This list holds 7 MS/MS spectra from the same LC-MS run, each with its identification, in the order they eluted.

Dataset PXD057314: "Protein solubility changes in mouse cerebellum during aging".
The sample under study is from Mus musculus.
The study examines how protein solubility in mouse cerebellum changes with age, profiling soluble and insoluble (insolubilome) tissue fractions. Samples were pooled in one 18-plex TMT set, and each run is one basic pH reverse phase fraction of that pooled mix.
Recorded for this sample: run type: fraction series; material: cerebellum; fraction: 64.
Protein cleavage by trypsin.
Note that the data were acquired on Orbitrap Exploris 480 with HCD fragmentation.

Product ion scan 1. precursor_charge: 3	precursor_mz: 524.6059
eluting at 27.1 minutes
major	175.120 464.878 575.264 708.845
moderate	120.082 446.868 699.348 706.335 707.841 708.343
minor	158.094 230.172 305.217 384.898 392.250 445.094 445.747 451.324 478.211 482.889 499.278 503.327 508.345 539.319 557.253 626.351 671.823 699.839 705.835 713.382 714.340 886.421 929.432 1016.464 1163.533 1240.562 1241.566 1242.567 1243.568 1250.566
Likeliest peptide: (+304.21)-SFSSQRPGMDR, probability 0.99
Monoisotopic mass: 1570.7847 Da; Precursor mass error: +7.1 ppm; Protein's organism: Mus musculus; Neutral mass: 1570.796 Da; Order not fixed by the main ion series: Q5-R6, G8-D10
Peak identities: y(1) = 175.12; y(4) = 478.21; y(5) = 575.26; b(1) = 392.25; b(2) = 539.32; b(3) = 626.35; b(4) = 713.38; b(6)++ = 499.28; b(10)++ = 699.35; y(1)-NH3 = 158.09; y(5)-H2O = 557.25; y(6)-NH3 = 714.34; y(8)-NH3 = 929.43; y(9)-NH3 = 1016.46; y(10)-NH3 = 1163.53; immonium F = 120.08; tag ion = 305.22

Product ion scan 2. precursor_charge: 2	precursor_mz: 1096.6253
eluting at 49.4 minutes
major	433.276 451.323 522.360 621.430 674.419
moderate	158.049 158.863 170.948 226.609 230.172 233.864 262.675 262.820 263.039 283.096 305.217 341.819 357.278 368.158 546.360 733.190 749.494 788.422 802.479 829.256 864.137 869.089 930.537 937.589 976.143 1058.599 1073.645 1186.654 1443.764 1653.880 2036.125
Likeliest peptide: (+304.21)-QLQQQQQQEQVAK(+304.21), probability 0.99
Monoisotopic mass: 2191.2206 Da; Precursor mass error: +7.0 ppm; Protein's organism: Mus musculus; Neutral mass: 2191.236 Da; Order not fixed by the main ion series: Q8-E9
Peak identities: y(1) = 451.32; y(2) = 522.36; y(3) = 621.43; y(4) = 749.49; b(1) = 433.28; b(2) = 546.36; b(3) = 674.42; b(4) = 802.48; b(5) = 930.54; b(6) = 1058.60; b(7) = 1186.65; b(9) = 1443.76; tag ion = 305.22

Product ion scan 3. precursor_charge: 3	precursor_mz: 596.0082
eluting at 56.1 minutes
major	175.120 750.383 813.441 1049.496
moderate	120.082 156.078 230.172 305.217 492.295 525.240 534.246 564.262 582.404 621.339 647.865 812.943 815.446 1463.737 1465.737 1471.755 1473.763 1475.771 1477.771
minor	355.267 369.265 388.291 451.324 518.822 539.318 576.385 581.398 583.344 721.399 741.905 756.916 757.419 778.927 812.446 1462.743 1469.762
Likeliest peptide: (+304.21)-K(+304.21)PSDEEFAVR, probability 0.99
Monoisotopic mass: 1784.9918 Da; Precursor mass error: +6.1 ppm; Protein's organism: Mus musculus; Neutral mass: 1785.003 Da; Order not fixed by the main ion series: P2-D4
Peak identities: y(1) = 175.12; y(4) = 492.30; y(5) = 621.34; y(6) = 750.38; y(9) = 1049.50; b(1)++ = 369.27; b(4)++ = 518.82; b(5)++ = 583.34; b(6)++ = 647.87; b(7)++ = 721.40; b(8)++ = 756.92; immonium F = 120.08; tag ion = 305.22; b(8)++ isotope = 757.42

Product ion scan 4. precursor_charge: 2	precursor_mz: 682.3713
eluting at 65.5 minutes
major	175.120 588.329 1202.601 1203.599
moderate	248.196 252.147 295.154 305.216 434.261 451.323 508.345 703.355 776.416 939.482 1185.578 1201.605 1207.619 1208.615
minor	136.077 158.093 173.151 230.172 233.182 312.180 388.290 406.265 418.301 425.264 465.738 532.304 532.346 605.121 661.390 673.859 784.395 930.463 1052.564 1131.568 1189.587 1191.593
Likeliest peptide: (+304.21)-NIEDYIHR, probability 0.98
Monoisotopic mass: 1362.7217 Da; Precursor mass error: +4.7 ppm; Protein's organism: Mus musculus; Neutral mass: 1362.728 Da; Order not fixed by the main ion series: N1-I2
Peak identities: y(1) = 175.12; y(2) = 312.18; y(3) = 425.26; y(4) = 588.33; y(5) = 703.36; b(2) = 532.35; b(3) = 661.39; b(4) = 776.42; b(5) = 939.48; b(6) = 1052.56; y(1)-NH3 = 158.09; y(2)-NH3 = 295.15; precursor-NH3++ = 673.86; immonium Y = 136.08; tag ion = 305.22

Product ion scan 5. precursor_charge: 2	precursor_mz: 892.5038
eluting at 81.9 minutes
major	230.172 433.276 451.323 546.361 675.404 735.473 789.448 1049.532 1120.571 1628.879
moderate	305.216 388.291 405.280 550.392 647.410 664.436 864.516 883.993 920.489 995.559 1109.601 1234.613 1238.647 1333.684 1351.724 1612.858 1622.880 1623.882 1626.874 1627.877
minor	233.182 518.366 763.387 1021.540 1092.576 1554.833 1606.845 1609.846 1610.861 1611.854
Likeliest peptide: (+304.21)-QLENMEANVK(+304.21), probability 0.99
Monoisotopic mass: 1782.9795 Da; Precursor mass error: +7.6 ppm; Protein's organism: Mus musculus; Neutral mass: 1782.993 Da; Order not fixed by the main ion series: none
Peak identities: y(1) = 451.32; y(2) = 550.39; y(3) = 664.44; y(4) = 735.47; y(5) = 864.52; y(6) = 995.56; y(7) = 1109.60; y(8) = 1238.65; y(9) = 1351.72; b(1) = 433.28; b(2) = 546.36; b(3) = 675.40; b(4) = 789.45; b(5) = 920.49; b(6) = 1049.53; b(7) = 1120.57; b(8) = 1234.61; b(9) = 1333.68; y(7)-NH3 = 1092.58; a(1) = 405.28; a(2) = 518.37; a(3) = 647.41; a(6) = 1021.54; precursor-NH3++ = 883.99; tag ion = 305.22

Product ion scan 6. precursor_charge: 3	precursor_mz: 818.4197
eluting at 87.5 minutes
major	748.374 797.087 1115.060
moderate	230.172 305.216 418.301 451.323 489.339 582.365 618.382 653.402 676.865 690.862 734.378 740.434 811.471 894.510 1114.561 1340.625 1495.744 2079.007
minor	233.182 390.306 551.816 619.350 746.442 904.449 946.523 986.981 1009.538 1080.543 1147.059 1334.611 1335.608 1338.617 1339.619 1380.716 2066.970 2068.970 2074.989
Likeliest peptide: (+304.21)-LAEQAERYDDM(+15.99)ASAMK(+304.21), probability 0.99
Monoisotopic mass: 2452.2223 Da; Precursor mass error: +6.1 ppm; Protein's organism: Mus musculus; Neutral mass: 2452.237 Da; Order not fixed by the main ion series: A5-E6, Y8-D9
Peak identities: y(1) = 451.32; y(2) = 582.37; y(3) = 653.40; y(4) = 740.43; y(5) = 811.47; b(1) = 418.30; b(2) = 489.34; b(3) = 618.38; b(4) = 746.44; b(6) = 946.52; b(7)++ = 551.82; b(9) = 1380.72; b(9)++ = 690.86; b(10) = 1495.74; b(10)++ = 748.37; y(6)-CH4SO = 894.51; y(7)-CH4SO = 1009.54; y(9)-NH3 = 1334.61; a(1) = 390.31; precursor-CH4SO+++ = 797.09; tag ion = 305.22; y(9)-NH3 isotope = 1335.61

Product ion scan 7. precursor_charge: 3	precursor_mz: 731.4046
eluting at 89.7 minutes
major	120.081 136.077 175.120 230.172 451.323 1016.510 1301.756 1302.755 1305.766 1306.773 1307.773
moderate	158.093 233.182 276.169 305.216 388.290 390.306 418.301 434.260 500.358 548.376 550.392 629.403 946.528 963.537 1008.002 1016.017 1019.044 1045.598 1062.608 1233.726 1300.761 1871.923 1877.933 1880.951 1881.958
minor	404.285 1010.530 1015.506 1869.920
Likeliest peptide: (+304.21)-EIGSERDFFQEVK(+304.21), probability 0.90
Monoisotopic mass: 2191.1770 Da; Precursor mass error: +6.8 ppm; Protein's organism: Mus musculus; Neutral mass: 2191.192 Da; Order not fixed by the main ion series: I2-E11
Peak identities: y(1) = 451.32; y(2) = 550.39; b(1) = 434.26; immonium F = 120.08; tag ion = 305.22